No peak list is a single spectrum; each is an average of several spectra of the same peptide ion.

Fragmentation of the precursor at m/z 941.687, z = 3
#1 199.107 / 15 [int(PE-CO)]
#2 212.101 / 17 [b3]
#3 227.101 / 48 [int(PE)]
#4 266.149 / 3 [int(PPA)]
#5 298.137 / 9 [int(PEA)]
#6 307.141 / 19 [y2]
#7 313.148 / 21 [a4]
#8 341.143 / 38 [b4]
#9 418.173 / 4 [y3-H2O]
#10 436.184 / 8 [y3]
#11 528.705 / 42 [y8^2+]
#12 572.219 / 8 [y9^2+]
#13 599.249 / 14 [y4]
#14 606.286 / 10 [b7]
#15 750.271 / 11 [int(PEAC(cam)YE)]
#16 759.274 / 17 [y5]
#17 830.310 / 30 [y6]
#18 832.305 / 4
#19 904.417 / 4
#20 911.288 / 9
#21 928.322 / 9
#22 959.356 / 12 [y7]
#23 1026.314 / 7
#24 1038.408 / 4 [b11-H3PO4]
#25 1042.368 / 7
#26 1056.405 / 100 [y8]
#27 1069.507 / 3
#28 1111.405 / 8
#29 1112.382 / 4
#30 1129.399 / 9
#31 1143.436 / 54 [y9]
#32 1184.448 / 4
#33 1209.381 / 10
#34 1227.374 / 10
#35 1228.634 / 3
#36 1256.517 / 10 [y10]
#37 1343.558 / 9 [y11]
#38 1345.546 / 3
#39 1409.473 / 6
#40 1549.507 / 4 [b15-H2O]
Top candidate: GGPEPPASS(ph)EM(ox)DDNSLSPEAC(cam)YEC(cam)K
Confidence in the match: 0.50
Other contenders: GGPEPPAS(ph)SEM(ox)DDNSLSPEAC(cam)YEC(cam)K (0.40)
Protein match: Fibrillin-1 (Fbn1, Q61554) | Residues: 2697-2721 | Species: Mus musculus

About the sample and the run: The analysed material came from Mus musculus. Fragmentation was done with HCD.